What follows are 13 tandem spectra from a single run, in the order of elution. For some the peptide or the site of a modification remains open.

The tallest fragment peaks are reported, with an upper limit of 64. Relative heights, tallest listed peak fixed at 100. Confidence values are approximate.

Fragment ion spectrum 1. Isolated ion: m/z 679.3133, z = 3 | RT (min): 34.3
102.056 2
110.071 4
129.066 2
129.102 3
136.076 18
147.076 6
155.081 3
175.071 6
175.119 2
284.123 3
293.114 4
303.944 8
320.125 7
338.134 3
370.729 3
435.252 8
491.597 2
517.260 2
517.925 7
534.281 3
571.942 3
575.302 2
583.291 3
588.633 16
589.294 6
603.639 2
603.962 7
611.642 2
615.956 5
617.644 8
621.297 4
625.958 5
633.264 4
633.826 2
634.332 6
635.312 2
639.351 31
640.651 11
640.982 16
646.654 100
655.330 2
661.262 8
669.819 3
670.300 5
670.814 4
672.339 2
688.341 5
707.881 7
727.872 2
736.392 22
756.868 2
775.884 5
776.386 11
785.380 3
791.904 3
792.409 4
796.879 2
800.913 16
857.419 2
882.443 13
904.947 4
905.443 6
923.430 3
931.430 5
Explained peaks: 370.729 y6²⁺; 435.252 y7²⁺; 688.341 y11²⁺; 756.868 y12²⁺; 785.380 y13²⁺; 931.430 y15²⁺; 175.071 b2; 338.134 b3; 661.262 b6; 129.102 y1-H2O; 534.281 y9-H3PO4²⁺; 639.351 y11-H3PO4²⁺; 707.881 y12-H3PO4²⁺; 736.392 y13-H3PO4²⁺; 776.386 y13-H2O²⁺; 800.913 y14-H3PO4²⁺; 882.443 y15-H3PO4²⁺; 320.125 b3-H2O; 147.076 a2; 633.264 a6; 646.654 precursor-H3PO4³⁺; 293.114 int. YE; 102.056 Imm-E; 110.071 Imm-H; 136.076 Imm-Y
Rank 1: SSYEGHPLS(ph)EERRPSPK (confidence 75%); alternatively SSYEGHPLSEERRPS(ph)PK (confidence 20%)
Protein: Secretogranin-1 (Chgb, P16014)
Protein's organism: Mus musculus

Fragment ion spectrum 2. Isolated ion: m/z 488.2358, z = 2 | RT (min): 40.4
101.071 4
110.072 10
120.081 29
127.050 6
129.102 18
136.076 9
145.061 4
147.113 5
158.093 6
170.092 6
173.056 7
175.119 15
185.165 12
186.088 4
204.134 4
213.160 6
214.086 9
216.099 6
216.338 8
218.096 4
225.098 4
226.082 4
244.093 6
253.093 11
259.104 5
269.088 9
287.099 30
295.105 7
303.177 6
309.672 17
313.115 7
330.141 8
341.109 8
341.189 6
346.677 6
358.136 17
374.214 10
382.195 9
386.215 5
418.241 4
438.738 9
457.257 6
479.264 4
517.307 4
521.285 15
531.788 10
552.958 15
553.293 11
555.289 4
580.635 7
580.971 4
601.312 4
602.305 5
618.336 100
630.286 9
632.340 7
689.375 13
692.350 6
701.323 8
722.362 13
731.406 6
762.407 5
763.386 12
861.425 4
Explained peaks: 175.119 y1; 303.177 y2; 374.214 y3; 521.285 y4; 618.336 y5; 309.672 y5²⁺; 689.375 y6; 173.056 b2; 287.099 b3; 358.136 b4; 158.093 y1-NH3; 601.312 y5-NH3; 269.088 b3-H2O; 341.109 b4-NH3; 145.061 a2; 259.104 a3; 330.141 a4; 186.088 int. NA; 101.071 Imm-Q; 120.081 Imm-F
Rank 1: N(deam)GNAPFAQR (confidence 95%)
Calculated mass: 974.4570 Da
Protein: Cytochrome c oxidase assembly factor 3 homolog, mitochondrial (Coa3, Q9D2R6)
Protein's organism: Mus musculus
Order not shown by the fragments: N1-G2

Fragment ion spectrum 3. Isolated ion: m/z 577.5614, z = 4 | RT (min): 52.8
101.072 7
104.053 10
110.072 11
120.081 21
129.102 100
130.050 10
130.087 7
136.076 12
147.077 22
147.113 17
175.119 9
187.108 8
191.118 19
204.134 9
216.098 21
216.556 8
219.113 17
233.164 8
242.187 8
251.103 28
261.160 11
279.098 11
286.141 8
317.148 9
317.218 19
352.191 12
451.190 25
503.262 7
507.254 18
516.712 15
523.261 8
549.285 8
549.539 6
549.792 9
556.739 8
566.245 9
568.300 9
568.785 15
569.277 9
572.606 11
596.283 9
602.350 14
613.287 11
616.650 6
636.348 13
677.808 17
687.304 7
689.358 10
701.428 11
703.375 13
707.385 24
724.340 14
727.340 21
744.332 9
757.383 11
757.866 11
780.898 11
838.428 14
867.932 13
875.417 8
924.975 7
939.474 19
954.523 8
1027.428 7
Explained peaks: 147.077 y1; 503.262 y5; 549.792 y10²⁺; 780.898 y14²⁺; 867.932 y16²⁺; 616.650 y17³⁺; 689.358 y19³⁺; 242.187 b2; 130.050 y1-NH3; 101.072 Imm-Q; 110.072 Imm-H; 120.081 Imm-F
Rank 1: IKAFLSSPEHVNRPIN(deam)GNGKQ (confidence 65%); alternatively IKAFLSSPEHVN(deam)RPINGNGKQ (confidence 5%); alternatively IKAFLSSPEHVNRPINGN(deam)GKQ (confidence 5%)

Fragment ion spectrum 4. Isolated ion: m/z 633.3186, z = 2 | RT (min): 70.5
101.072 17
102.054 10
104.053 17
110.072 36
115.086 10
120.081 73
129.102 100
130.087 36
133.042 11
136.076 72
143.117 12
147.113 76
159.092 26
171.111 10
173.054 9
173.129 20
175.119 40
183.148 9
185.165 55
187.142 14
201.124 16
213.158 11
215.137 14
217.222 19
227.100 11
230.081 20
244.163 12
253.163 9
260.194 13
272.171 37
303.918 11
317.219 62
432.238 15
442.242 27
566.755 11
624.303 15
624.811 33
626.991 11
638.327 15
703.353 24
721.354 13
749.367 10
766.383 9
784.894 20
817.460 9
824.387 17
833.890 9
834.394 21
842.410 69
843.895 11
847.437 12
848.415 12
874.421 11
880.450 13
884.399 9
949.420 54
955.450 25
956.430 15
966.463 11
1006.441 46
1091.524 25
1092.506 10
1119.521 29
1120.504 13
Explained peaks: 147.113 y1; 260.194 y2; 317.219 y3; 442.242 b4; 703.353 b6; 834.394 b7; 949.420 b8; 1006.441 b9; 1119.521 b10; 129.102 y1-H2O; 130.087 y1-NH3; 1091.524 y10-H2O; 1092.506 y10-NH3; 253.163 b2-NH3; 624.811 precursor-NH3²⁺; 104.053 Imm-M; 120.081 Imm-F
Rank 1: RIGN(deam)NFMDGLK (confidence 98%)
Calculated mass: 1264.6234 Da
Protein: Calponin-1 (Cnn1, Q08091)
Protein's organism: Mus musculus
Order not shown by the fragments: R1-N4, N5-F6

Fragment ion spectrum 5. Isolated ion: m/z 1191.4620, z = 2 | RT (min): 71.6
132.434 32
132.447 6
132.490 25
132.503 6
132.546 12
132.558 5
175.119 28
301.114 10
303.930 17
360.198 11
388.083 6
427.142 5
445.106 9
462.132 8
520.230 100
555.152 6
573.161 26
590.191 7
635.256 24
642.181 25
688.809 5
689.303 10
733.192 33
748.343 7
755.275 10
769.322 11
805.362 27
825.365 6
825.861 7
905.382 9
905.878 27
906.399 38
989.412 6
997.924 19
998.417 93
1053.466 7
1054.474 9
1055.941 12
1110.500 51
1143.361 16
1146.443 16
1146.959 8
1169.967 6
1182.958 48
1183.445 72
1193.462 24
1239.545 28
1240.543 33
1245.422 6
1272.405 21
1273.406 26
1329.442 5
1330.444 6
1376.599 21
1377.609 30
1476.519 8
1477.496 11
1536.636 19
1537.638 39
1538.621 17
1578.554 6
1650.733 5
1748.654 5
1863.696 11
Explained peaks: 175.119 y1; 360.198 y3; 520.230 y4; 635.256 y5; 748.343 y6; 805.362 y7; 906.399 y8; 1053.466 y9; 1110.500 y10; 1239.545 y11; 1376.599 y12; 688.809 y12²⁺; 1536.636 y13; 825.365 y14²⁺; 905.382 y15²⁺; 997.924 y17²⁺; 388.083 b3; 445.106 b4; 573.161 b5; 733.192 b6; 1143.361 b9; 1272.405 b10; 1329.442 b11; 1476.519 b12; 989.412 y17-NH3²⁺; 555.152 b5-H2O; 1182.958 precursor-NH3²⁺; 301.114 int. DGQ; 427.142 int. C(cam)HE; 825.861 y14²⁺ iso1; 1054.474 y9 iso1; 1240.543 y11 iso1; 1273.406 b10 iso1; 1330.444 b11 iso1; 1377.609 y12 iso1
Rank 1: C(pyrocam)EDGQC(cam)IC(cam)HEGFTGLDC(cam)GQR (confidence 70%)

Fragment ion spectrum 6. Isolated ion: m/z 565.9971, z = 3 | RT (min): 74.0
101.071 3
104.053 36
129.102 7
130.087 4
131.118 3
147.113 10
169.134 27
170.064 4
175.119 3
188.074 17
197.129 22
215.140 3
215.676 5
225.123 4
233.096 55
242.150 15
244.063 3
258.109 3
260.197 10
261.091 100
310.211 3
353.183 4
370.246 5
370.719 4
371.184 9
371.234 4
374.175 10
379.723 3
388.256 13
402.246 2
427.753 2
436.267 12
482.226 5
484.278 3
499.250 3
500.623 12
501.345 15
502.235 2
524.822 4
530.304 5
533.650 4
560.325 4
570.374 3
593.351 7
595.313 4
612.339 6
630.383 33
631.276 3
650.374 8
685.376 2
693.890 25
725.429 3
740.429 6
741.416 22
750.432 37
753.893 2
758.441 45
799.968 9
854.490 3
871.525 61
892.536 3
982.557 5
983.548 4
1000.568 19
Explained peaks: 175.119 y1; 570.374 y5; 892.536 y8; 524.822 y9²⁺; 593.351 y10²⁺; 650.374 y11²⁺; 693.890 y12²⁺; 750.432 y13²⁺; 500.623 y13³⁺; 799.968 y14²⁺; 533.650 y14³⁺; 197.129 b2; 310.211 b3; 612.339 b11²⁺; 685.376 y12-NH3²⁺; 169.134 a2; 560.325 precursor-NH3³⁺; 101.071 Imm-Q
Rank 1: PVLSNHRPPQPLKGR (confidence 99%)
Calculated mass: 1694.9693 Da
Protein: Carbonic anhydrase 1 (Ca1, P13634)
Protein's organism: Mus musculus
Order not shown by the fragments: P8-Q10, L12-G14

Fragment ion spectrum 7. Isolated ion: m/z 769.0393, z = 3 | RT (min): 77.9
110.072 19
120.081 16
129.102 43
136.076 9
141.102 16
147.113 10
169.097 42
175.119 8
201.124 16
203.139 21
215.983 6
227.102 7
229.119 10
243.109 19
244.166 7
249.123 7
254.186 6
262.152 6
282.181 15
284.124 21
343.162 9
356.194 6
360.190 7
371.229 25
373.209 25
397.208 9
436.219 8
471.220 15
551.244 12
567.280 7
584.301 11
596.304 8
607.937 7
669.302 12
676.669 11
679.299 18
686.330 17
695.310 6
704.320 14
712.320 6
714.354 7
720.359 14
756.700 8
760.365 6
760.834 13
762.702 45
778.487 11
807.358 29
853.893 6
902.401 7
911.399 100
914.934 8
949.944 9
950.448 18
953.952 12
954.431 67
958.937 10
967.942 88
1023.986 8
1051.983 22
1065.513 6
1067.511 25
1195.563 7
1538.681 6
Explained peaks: 203.139 y2; 371.229 y4; 704.320 b12²⁺; 1538.681 b13; 853.893 b15²⁺; 911.399 b16²⁺; 967.942 b17²⁺; 1051.983 b19²⁺; 695.310 b12-H2O²⁺; 760.834 b13-H2O²⁺; 902.401 b16-H2O²⁺; 958.937 b17-H2O²⁺; 282.181 int. LPA; 284.124 int. PAD; 397.208 int. PADL; 110.072 Imm-H
Rank 1: KAHC(cam)LSEVEHDTMPADLPAIA (confidence 90%)
Calculated mass: 2304.0879 Da
Protein: Albumin (Alb, P07724)
Protein's organism: Mus musculus
Order not shown by the fragments: K1-T12, P14-A15, P18-A19, I20-A21

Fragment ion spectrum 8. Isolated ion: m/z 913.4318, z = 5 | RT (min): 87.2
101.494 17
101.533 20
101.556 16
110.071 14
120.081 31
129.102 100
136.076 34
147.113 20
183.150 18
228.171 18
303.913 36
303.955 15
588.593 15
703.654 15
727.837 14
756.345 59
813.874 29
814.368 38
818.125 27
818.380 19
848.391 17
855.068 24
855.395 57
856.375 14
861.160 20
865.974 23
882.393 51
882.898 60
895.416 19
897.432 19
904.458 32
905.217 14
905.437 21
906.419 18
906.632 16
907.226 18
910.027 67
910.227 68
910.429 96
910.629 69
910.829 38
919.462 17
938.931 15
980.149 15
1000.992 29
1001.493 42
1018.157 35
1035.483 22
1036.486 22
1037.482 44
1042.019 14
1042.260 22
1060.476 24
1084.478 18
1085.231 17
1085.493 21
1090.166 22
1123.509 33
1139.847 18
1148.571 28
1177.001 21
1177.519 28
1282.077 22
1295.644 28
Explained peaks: 147.113 y1; 1036.486 y9; 1123.509 y10; 727.837 y13²⁺; 756.345 y14²⁺; 813.874 y15²⁺; 882.393 y16²⁺; 588.593 y16³⁺; 938.931 y17²⁺; 703.654 y19³⁺; 1177.001 y21²⁺; 1282.077 y23²⁺; 855.068 y23³⁺; 1090.166 y29³⁺; 228.171 b2; 1035.483 b9; 1148.571 b10; 1295.644 b11; 919.462 b16²⁺; 1000.992 b17²⁺; 1018.157 b26³⁺; 129.102 y1-H2O; 818.380 y7-NH3; 910.027 precursor-NH3⁵⁺; 110.071 Imm-H; 120.081 Imm-F; 136.076 Imm-Y; 855.395 y23³⁺ iso1; 882.898 y16²⁺ iso1; 910.227 precursor-NH3⁵⁺ iso1; 910.429 precursor-NH3⁵⁺ iso2; 910.629 precursor-NH3⁵⁺ iso3; 1001.493 b17²⁺ iso1
Rank 1: KVVSC(cam)LSTC(cam)IFPDKTTYPIDETMIHN(deam)GPPHSSNFGYSYAK (confidence 90%)
Calculated mass: 4562.1233 Da
Protein: GDP-L-fucose synthase (Gfus, P23591)
Protein's organism: Mus musculus
Order not shown by the fragments: K1-V2, V3-C9, P12-T16, P18-I19, D20-E21, T22-M23, P28-H30, S32-A39

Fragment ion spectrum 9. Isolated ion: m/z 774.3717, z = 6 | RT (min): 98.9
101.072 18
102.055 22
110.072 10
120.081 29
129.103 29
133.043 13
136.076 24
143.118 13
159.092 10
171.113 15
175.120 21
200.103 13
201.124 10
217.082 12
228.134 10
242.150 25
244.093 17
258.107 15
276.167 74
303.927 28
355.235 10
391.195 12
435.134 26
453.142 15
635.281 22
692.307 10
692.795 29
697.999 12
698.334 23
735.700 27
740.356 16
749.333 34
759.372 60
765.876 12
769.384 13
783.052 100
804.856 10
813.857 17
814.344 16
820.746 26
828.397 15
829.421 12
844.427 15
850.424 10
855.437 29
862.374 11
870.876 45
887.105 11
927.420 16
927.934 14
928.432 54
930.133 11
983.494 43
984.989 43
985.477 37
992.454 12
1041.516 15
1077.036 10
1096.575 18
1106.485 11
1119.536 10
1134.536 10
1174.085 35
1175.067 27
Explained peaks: 175.120 y1; 276.167 y2; 391.195 y3; 828.397 y7; 1106.485 y9; 635.281 y10²⁺; 692.795 y11²⁺; 749.333 y12²⁺; 813.857 y13²⁺; 870.876 y14²⁺; 927.420 y15²⁺; 697.999 b18³⁺; 735.700 b19³⁺; 759.372 b20³⁺; 1174.085 b21²⁺; 783.052 b21³⁺; 820.746 b22³⁺; 844.427 b23³⁺; 887.105 b24³⁺; 930.133 b25³⁺; 804.856 y13-H2O²⁺; 862.374 y14-NH3²⁺; 200.103 int. AQ; 217.082 int. ES; 228.134 int. LN; 242.150 int. QI; 244.093 int. QD; 258.107 int. EQ; 101.072 Imm-Q; 102.055 Imm-E; 110.072 Imm-H; 120.081 Imm-F; 136.076 Imm-Y; 698.334 b18³⁺ iso1
Rank 1: KHEAFESDLAAHQDRVEQIAAIAQELNELDYYDSHNVN(deam)TR (confidence 90%)
Calculated mass: 4640.1804 Da
Protein: Alpha-actinin-4 (Actn4, P57780)
Protein's organism: Mus musculus
Order not shown by the fragments: K1-Q18, Y32-D33, S34-V37

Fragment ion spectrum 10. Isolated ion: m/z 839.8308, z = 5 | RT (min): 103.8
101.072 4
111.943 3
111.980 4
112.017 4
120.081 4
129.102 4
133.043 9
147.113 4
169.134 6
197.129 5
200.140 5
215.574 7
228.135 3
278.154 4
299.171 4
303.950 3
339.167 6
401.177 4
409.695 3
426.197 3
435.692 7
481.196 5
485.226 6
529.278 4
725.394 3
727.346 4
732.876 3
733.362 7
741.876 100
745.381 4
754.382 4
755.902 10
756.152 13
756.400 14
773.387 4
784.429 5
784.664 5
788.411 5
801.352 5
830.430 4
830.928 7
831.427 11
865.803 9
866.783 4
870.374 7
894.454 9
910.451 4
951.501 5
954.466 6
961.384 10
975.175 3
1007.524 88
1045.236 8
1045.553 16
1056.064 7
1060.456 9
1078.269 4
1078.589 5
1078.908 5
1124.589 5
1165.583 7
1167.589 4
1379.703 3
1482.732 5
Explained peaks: 788.411 y14²⁺; 894.454 y16²⁺; 1007.524 y18²⁺; 1056.064 y19²⁺; 1124.589 y20²⁺; 865.803 y23³⁺; 951.501 y25³⁺; 975.175 y26³⁺; 1045.236 y28³⁺; 228.135 b2; 801.352 b7; 961.384 b8; 1060.456 b9; 727.346 b19³⁺; 339.167 b3-NH3; 101.072 a1; 200.140 a2; 426.197 int. PAQE; 120.081 Imm-F; 133.043 Imm-C(cam)
Rank 1: QVQVDC(cam)AC(cam)VLPAQEPHLHPLLPDLLNSAVFQDRDAAR picked at isotope +2 (confidence 90%)
Calculated mass: 4192.0946 Da
Protein: UMP-CMP kinase 2, mitochondrial (Cmpk2, Q3U5Q7)
Protein's organism: Mus musculus
Order not shown by the fragments: Q1-V2, Q3-A7, L10-P11, Q13-E14, P15-L17, P22-D23, L24-R37

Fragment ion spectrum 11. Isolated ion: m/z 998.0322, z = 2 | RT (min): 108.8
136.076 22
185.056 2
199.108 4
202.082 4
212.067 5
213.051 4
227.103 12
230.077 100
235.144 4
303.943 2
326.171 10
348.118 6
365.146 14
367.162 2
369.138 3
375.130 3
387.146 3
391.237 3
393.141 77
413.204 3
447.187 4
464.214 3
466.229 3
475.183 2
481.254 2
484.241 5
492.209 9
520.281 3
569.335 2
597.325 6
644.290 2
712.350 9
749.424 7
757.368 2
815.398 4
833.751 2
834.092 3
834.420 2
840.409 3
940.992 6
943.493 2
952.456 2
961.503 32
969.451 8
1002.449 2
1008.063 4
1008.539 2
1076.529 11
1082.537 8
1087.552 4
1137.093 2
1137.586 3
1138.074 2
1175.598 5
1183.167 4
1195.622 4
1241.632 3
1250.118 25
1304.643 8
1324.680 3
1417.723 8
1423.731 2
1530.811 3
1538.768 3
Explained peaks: no ion series assigned
Rank 1: no peptide assigned

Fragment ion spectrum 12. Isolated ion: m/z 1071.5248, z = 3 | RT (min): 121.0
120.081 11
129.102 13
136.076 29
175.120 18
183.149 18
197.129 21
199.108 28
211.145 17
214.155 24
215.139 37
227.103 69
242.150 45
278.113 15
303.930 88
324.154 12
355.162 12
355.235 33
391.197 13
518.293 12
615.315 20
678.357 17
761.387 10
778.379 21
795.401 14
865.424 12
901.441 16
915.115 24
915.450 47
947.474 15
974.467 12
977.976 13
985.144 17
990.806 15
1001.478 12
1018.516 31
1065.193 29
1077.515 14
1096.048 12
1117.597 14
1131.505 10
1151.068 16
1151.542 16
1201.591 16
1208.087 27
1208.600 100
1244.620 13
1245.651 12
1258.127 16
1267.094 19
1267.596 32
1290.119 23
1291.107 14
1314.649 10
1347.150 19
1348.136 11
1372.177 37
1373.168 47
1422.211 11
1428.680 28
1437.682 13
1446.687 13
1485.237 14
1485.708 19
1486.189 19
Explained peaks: 518.293 y4; 761.387 y6; 947.474 y8; 1018.516 y9; 1117.597 y10; 1245.651 y11; 1077.515 y18²⁺; 1151.068 y19²⁺; 1201.591 y20²⁺; 1267.094 y21²⁺; 1372.177 y23²⁺; 1485.237 y25²⁺; 129.102 y1-H2O; 615.315 y5-H2O; 1001.478 y9-NH3; 1258.127 y21-H2O²⁺; 1314.649 y22-H2O²⁺; 215.139 a2; 1065.193 precursor-H2O³⁺; 120.081 Imm-F; 136.076 Imm-Y; 1267.596 y21²⁺ iso1
Rank 1: ELPEPLMTFSLYEEWTQVASVQDQDKK picked at isotope +1 (confidence 90%)
Calculated mass: 3210.5431 Da
Protein: Rho GTPase-activating protein 17 (Arhgap17, Q3UIA2)
Protein's organism: Mus musculus
Order not shown by the fragments: E1-L2, P3-E4, P5-L6, S10-T16, S20-V21, Q22-D23, Q24-K27

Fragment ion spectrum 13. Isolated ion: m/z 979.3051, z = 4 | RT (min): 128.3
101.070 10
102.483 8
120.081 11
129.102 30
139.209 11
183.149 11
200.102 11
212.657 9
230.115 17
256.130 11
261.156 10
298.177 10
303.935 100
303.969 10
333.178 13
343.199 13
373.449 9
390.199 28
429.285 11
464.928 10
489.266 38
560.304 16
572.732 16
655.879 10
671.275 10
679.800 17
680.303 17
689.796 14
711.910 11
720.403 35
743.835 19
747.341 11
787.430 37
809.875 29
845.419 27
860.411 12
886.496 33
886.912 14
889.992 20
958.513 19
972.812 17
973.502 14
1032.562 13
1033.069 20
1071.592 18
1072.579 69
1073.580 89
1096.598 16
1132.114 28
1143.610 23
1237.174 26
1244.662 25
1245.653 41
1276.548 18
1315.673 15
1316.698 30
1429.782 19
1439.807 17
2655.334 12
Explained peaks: 261.156 y3; 845.419 y9; 958.513 y10; 1071.592 y11; 1439.807 y15; 720.403 y15²⁺; 200.102 b2; 560.304 b16³⁺; 1096.598 b21²⁺; 1132.114 b22²⁺; 787.430 b23³⁺; 1237.174 b24²⁺; 129.102 y1-H2O; 101.070 Imm-Q
Rank 1: AQPGALKSERLPDLTTVISVDAPLPGTLLLDDIVAAGGK picked at isotope +2 (confidence 90%)
Calculated mass: 3911.1619 Da
Protein: Medium-chain acyl-CoA ligase ACSF2, mitochondrial (Acsf2, Q8VCW8)
Protein's organism: Mus musculus
Order not shown by the fragments: A1-Q2, P3-T16, V17-D21, P25-L28, D31-A36, G37-K39

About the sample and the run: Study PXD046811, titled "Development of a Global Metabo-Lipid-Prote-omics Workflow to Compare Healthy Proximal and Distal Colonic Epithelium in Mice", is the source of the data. Organism of origin: Mus musculus. MTBE/MeOH/NH4Cl extraction; protein pellet lysed in urea, reduced, alkylated, trypsin digested, C18 desalted; nanoLC Q Exactive HF-X, DDA, positive mode. Recorded for this sample: genotype: wild type; health: healthy. The protease here was trypsin. Instrument: Q Exactive HF-X, HCD.